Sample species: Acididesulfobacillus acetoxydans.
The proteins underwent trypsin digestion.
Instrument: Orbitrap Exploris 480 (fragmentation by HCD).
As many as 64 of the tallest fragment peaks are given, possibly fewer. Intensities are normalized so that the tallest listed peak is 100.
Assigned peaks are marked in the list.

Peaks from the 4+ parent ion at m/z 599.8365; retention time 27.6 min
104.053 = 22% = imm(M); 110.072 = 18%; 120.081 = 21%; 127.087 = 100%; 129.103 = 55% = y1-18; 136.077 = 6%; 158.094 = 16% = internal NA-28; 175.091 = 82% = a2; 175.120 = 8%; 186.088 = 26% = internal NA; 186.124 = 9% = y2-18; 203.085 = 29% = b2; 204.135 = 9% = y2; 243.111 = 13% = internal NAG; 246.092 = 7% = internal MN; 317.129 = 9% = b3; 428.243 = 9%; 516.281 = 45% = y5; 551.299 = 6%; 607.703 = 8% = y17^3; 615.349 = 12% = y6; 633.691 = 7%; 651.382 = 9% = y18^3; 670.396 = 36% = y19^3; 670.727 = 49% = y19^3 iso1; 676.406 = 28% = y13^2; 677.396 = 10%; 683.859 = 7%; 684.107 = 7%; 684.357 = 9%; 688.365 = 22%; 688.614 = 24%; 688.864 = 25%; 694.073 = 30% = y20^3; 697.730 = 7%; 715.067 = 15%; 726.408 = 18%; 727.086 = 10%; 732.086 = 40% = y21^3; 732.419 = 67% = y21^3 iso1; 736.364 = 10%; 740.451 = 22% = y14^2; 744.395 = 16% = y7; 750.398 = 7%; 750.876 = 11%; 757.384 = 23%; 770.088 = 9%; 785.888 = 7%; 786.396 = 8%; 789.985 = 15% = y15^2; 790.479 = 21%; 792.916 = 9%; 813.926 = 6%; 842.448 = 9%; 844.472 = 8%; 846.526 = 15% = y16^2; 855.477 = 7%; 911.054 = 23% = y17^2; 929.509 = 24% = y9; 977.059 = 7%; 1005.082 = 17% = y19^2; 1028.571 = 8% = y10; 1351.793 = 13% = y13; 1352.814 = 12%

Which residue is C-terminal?
K, lysine.

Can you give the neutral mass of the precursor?
2395.317 Da; that is (m/z − 1.00728) times 4.

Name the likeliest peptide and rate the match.
AMNAGMELVKPLLVGKEVPSQGK
Estimated probability: 99%
Other candidates: none in contention

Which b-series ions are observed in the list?
b2 and b3.

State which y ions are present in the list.
y2, y5, y6, y7, y9, y10, y13, y14, y15, y16, y17, y18, y19, y20 and y21.

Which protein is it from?
Dimethylamine corrinoid protein 3 (DEACI_1355, A0A8S0XWG7), residues 69 to 91.

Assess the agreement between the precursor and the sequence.
Against the calculated m/z of 599.8315, the error is +8.4 ppm.